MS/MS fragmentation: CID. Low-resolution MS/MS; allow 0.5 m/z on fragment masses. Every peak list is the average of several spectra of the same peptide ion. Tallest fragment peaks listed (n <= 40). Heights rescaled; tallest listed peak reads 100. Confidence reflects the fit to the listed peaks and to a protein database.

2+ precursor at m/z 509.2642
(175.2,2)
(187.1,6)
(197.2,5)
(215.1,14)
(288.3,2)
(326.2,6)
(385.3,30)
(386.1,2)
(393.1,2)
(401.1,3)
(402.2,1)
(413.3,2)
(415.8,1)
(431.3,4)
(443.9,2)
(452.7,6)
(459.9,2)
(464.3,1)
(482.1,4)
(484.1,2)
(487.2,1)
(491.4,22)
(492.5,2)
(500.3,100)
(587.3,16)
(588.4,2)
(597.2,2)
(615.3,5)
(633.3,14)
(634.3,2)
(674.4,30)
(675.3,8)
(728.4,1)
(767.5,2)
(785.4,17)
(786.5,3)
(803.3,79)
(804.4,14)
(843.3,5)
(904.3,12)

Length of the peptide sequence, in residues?
9 residues.

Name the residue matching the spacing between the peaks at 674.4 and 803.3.
The two peaks differ by 128.9; this matches glutamate (E), residue mass 129.0.

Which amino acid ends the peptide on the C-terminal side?
Arginine [R].

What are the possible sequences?
ITESSDPIR, 99%

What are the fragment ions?
y2	288.3
y3	385.3
y5	587.3
y6	674.4
y7	803.3
y8	904.3
y8++	452.7
b2	215.1
b4	431.3
b6	633.3
b8	843.3
y7-H2O	785.4
b2-H2O	197.2
b3-H2O	326.2
b6-H2O	615.3
a2	187.1
y3 13C	386.1
y5 13C	588.4
b6 13C	634.3
y6 13C	675.3
y7-H2O 13C	786.5
y7 13C	804.4

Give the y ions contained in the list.
y2, y3, y5, y6, y7 and y8.